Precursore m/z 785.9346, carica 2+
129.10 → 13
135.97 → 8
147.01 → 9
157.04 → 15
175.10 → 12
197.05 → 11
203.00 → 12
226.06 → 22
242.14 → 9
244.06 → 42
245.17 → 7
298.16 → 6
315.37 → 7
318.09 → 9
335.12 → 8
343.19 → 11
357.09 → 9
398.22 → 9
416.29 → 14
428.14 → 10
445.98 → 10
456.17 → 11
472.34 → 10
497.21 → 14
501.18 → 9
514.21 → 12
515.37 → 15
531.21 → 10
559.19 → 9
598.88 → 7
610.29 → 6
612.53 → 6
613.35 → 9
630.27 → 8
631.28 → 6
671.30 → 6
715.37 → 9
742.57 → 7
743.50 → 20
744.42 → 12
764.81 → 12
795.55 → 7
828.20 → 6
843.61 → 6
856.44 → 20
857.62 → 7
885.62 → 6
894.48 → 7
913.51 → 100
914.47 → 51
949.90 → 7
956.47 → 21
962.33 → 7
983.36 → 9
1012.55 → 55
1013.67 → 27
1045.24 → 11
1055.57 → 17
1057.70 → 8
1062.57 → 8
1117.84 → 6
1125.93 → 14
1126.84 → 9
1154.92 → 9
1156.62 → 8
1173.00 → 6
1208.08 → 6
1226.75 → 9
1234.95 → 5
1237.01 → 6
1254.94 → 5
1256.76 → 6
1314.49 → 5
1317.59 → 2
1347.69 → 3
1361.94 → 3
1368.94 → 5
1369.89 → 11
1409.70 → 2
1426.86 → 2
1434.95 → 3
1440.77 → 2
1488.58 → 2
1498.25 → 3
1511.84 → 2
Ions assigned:
y3 +QLR	416.29
y4 +V	515.37
y6 +LD	743.50
y7 +L	856.44
y8 +G	913.51
y9 +V	1012.55
b2 +AM	203.00
b3 +D	318.09
b4 +Q	445.98
b5 +L	559.19
b7 +VG	715.37
y1-H2O	157.04
y3-H2O	398.22
y4-H2O	497.21
y5-NH3	613.35
b4-H2O	428.14
a5	531.21
y1 or a2	175.10
y5 or a6	630.27
y6 isotope	744.42
y7 isotope	857.62
y8 isotope	914.47
y9 isotope	1013.67
Peptide: AMDQLVGLLDVQLR
Assignment confidence: secure, 99%
Other possibilities: none close
Modified residues: none; Calculated monoisotopic mass: 1569.8549 Da; Precursor error: -0.1 ppm; Matched intensity: 47%; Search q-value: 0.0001; Neutral mass: 1569.855 Da; Stretches of unproven order: A1-M2, L9-D10, Q12-R14

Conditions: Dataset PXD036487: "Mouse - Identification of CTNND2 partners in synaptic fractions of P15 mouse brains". The sample material stems from Mus musculus. Sample conditions: strain: Swiss; material: brain synaptic membrane fraction; time: postnatal day 15. Enzymatic digestion was performed using trypsin. Precursors were fragmented using HCD; instrument: Orbitrap Fusion. Fragment m/z values are accurate only to about 0.5.